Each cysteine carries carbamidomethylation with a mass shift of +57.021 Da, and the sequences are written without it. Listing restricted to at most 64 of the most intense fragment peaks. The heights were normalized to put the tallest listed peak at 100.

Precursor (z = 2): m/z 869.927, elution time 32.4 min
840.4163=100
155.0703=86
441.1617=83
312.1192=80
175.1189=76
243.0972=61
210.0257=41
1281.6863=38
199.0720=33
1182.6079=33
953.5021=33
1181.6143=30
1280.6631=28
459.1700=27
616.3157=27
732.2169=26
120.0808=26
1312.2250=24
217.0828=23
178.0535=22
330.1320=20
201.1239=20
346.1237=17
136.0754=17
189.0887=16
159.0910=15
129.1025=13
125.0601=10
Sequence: [+42.0106]-AESEVEVIHSWSAPR - 99%
Chemical formula: C76H115N21O26
Calculated monoisotopic mass: 1737.8322 Da
Cleavages seen: 8 of 14
Order not fixed by the main ion series: A1-E2, E6-V7, H9-S10, W11-P14
Peak annotations: 840.4163: y7, 441.1617: b4-H2O, 312.1192: b3-H2O, 175.1189: y1, 243.0972: b2, 199.0720: int(ES-H2O), 1182.6079: y10 iso1, 953.5021: y8, 1181.6143: y10, 1280.6631: y11, 459.1700: b4, 616.3157: y5, 217.0828: int(ES), 330.1320: b3, 346.1237: int(ESE), 189.0887: int(ES-CO), 159.0910: immonium W

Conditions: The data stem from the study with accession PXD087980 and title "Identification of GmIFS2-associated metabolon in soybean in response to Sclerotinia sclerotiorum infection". Sample from Glycine max. Stem protein extract; anti-GFP magnetic bead co-IP; on-bead trypsin digestion; HLB cleanup; Easy-nLC 1000 C18 nano-LC, 150 min gradient; Q Exactive top-10 DDA, m/z 300–2000. Sample conditions: strain: Williams 82; material: stem; genotype: GmIFS2-YFP transgenic; treatment: Sclerotinia sclerotiorum infection; extract: anti-GFP co-immunoprecipitation. Proteins were digested with trypsin. Acquisition was done on Q Exactive.